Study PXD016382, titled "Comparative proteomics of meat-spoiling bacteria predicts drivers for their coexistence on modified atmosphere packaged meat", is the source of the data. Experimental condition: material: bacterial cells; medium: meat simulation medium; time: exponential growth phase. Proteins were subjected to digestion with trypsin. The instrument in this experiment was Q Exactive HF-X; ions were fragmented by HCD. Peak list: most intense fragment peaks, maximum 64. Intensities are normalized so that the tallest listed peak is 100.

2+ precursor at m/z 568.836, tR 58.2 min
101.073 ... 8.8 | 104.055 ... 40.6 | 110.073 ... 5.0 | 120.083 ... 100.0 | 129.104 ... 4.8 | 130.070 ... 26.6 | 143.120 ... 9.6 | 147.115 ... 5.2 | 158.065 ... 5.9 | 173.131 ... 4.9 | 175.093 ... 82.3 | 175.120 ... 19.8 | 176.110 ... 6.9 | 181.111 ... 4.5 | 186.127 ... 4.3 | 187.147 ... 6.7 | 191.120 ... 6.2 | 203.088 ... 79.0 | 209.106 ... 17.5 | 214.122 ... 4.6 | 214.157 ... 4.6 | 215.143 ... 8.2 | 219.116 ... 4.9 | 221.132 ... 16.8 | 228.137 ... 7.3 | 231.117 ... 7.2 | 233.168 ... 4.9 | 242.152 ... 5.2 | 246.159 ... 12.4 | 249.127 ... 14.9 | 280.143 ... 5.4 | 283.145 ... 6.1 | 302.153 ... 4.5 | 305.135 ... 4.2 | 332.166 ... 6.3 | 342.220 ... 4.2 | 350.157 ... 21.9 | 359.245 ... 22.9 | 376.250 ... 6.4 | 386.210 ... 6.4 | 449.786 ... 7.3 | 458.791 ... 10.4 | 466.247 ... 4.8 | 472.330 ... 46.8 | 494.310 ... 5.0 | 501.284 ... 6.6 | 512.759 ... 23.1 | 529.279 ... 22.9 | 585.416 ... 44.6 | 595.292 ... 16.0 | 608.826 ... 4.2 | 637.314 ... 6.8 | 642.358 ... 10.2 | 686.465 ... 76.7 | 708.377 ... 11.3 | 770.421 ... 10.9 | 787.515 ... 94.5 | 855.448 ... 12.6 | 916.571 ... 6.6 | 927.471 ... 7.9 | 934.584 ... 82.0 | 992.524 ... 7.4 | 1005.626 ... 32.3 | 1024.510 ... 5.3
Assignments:
ion	m/z
imm M	104.06
imm F	120.08
a2	175.09
y1	175.12
int(TL-CO)	187.15
int(AF-CO)	191.12
b2	203.09
int(TL)	215.14
int(AF)	219.12
int(FT-CO)	221.13
int(FT-H2O)	231.12
y2	246.16
int(FT)	249.13
y3-NH3	342.22
b3	350.16
y3	359.25
y8-H2O++	458.79
y4	472.33
y9-H2O++	494.31
y5	585.42
y6	686.47
y7	787.52
y8-H2O	916.57
y8	934.58
y9	1005.63
Top hit: MAFTTLILAR - firm, 99%
Mods: none
Share of listed intensity explained: 72%
Cleavages seen: 9 of 9
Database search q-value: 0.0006
Peptide ends: one end was not made by the enzyme
Order taken from the database: none